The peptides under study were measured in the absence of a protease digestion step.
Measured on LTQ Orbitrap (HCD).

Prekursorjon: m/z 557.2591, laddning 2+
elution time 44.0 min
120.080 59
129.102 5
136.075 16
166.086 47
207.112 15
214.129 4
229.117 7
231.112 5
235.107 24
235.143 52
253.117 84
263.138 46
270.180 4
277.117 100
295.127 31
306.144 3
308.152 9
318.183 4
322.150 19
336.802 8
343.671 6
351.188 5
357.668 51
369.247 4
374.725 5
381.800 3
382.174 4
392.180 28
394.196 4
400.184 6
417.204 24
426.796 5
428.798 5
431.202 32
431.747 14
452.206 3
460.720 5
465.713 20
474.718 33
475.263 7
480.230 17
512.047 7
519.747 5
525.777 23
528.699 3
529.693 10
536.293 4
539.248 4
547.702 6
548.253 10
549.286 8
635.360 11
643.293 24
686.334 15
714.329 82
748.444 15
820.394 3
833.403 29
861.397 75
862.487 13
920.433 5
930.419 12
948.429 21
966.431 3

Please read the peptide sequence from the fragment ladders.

The precursor at m/z 557.2591 with charge 2+ has a neutral mass of 1112.504 Da.

We read the y series from the C-terminus, starting from water plus a proton (19.018):
y1 166.086: +147.068 = F
y2 253.117: +87.031 = S
y3 400.184: +147.067 = F
From the final y ion to the full peptide (MH+): 713.33 = a gap (residues unknown)

b-ion ladder, read starting at the N-terminus, from a single proton (1.007):
b2 214.129: +213.122 = a gap that may be G + R, or N + V (this step gives no order)
b3 351.188: +137.059 = H
b4 480.230: +129.042 = E
b5 643.293: +163.063 = Y
b6 714.329: +71.036 = A
b7 861.397: +147.068 = F
b8 948.429: +87.032 = S
Whole peptide (MH+, less water) minus the last b ion: 147.07 = F

Partial sequence: (213.122 Da)HEYAFSF.

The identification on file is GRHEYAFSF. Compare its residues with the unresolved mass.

213.122 = GR (calculated 213.123)
Peptide mass: 1112.504 Da (calculated).

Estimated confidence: 99%
Peak annotations:
- 166.086: y1
- 253.117: y2
- 400.184: y3
- 214.129: b2
- 351.188: b3
- 480.230: b4
- 643.293: b5
- 322.150: b5^2
- 714.329: b6
- 357.668: b6^2
- 861.397: b7
- 431.202: b7^2
- 948.429: b8
- 474.718: b8^2
- 235.107: y2-H2O
- 382.174: y3-H2O
- 519.747: y8-H2O^2
- 930.419: b8-H2O
- 465.713: b8-H2O^2
- 686.334: a6
- 833.403: a7
- 920.433: a8
- 548.253: precursor-H2O^2
- 306.144: AFS internal
- 120.080: F immonium
- 136.075: Y immonium
Likely interfering peptide: HRLEVINSF, charge 2, m/z 557.80; its peaks: b4 536.293, b5 635.360, b6 748.444, b7 862.487